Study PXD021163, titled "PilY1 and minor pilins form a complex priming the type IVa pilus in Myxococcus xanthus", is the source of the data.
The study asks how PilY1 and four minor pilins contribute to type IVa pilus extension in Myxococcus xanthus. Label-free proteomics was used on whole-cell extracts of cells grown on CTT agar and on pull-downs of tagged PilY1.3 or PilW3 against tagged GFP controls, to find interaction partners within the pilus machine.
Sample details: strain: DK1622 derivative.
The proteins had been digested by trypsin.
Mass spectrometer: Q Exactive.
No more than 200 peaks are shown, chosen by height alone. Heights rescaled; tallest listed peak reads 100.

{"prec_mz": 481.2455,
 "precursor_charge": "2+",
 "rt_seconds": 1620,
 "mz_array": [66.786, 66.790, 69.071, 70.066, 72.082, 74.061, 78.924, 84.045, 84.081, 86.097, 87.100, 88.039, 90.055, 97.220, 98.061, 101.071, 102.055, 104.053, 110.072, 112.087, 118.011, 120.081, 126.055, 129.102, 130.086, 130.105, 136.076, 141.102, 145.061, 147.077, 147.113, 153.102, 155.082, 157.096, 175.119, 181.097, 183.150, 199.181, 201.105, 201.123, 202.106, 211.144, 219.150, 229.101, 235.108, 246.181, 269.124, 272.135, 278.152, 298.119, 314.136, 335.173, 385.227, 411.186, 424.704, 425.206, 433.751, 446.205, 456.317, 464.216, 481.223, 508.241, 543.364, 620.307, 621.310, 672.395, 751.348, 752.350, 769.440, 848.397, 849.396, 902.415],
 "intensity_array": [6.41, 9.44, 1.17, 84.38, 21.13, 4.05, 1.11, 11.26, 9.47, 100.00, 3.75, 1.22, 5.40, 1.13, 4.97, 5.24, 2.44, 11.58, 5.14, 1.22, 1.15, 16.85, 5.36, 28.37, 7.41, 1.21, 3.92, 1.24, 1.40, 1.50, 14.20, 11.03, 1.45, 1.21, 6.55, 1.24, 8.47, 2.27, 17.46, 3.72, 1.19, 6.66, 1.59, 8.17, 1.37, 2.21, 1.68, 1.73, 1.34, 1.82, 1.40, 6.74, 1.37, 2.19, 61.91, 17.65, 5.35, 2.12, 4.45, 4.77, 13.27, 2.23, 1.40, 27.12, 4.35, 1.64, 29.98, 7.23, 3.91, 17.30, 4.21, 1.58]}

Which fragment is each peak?
86.097 (L/I immonium); 70.066 (P immonium); 424.704 (y8 2+); 751.348 (y7); 129.102 (y1-H2O); 620.307 (y6); 72.082 (V immonium); 425.206 (y8 2+ 13C); 201.105 (internal PM-CO); 848.397 (y8); 147.113 (y1); 104.053 (M immonium); 84.045 (E-H2O immonium); 84.081 (K-NH3 immonium); 183.150 (a2); 229.101 (internal PM); 130.086 (y1-NH3); 752.350 (y7 13C); 335.173 (y3); 211.144 (b2); 464.216 (y4); 621.310 (y6 13C); 849.396 (y8 13C); 87.100 (L/I immonium 13C); 102.055 (E immonium); 446.205 (y4-H2O); 278.152 (y2); 157.096 (internal GV); 130.105 (y1-H2O 13C); 202.106 (internal PM-CO 13C)

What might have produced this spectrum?
IPMGVEGMK
Certainty: firm